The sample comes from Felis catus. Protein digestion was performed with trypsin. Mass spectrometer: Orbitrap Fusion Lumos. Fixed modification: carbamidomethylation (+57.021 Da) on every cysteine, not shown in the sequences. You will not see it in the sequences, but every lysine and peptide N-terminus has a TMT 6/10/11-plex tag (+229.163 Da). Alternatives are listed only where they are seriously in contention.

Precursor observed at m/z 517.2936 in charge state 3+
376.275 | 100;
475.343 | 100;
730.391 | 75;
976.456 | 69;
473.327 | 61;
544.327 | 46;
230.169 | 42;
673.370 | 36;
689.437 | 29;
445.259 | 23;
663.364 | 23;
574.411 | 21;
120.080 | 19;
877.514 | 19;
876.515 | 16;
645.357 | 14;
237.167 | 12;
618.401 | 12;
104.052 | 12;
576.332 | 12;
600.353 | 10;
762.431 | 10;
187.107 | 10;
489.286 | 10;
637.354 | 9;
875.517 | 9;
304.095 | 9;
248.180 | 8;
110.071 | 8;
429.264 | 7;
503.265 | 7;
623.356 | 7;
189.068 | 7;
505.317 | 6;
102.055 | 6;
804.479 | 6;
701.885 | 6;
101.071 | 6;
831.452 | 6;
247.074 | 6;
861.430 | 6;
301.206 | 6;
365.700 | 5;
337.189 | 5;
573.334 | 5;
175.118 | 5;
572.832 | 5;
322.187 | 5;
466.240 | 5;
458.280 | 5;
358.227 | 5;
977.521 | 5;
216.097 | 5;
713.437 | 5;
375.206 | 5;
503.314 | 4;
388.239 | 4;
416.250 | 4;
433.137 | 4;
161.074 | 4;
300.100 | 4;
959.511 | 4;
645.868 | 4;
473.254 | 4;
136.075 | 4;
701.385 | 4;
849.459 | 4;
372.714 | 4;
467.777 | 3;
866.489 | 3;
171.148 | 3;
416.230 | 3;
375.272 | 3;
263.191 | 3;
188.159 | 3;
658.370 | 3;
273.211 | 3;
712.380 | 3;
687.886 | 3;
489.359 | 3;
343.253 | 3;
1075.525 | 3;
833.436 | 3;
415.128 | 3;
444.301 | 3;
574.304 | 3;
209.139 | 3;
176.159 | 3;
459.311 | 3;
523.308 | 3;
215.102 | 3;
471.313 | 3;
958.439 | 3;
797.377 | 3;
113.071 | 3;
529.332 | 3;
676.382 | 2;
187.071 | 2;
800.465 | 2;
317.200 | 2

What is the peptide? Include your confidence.
ASGVEGMDVVK
Confidence: 0.99
Next best: none in contention

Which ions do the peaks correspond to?
y1 376.275
y2 475.343
b6 730.391
b8 976.456
b4 544.327
whole tag 230.169
b5 673.370
y4 689.437
b3 445.259
y3 574.411
Imm-M 104.052
int. DV-CO 187.107
int. GMD 304.095
int. GM 189.068
Imm-E 102.055
int. MD 247.074
b7 861.430
b1 301.206
b2 388.239
int. EGMD 433.137
int. GM-CO 161.074
a1 273.211
b6-H2O 712.380
b9 1075.525
a7 833.436
int. DV 215.102
b8-H2O 958.439
int. EG 187.071

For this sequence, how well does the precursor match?
Calculated m/z 517.2935 implies an error of +0.2 ppm.

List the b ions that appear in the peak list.
b1, b2, b3, b4, b5, b6, b7, b8 and b9.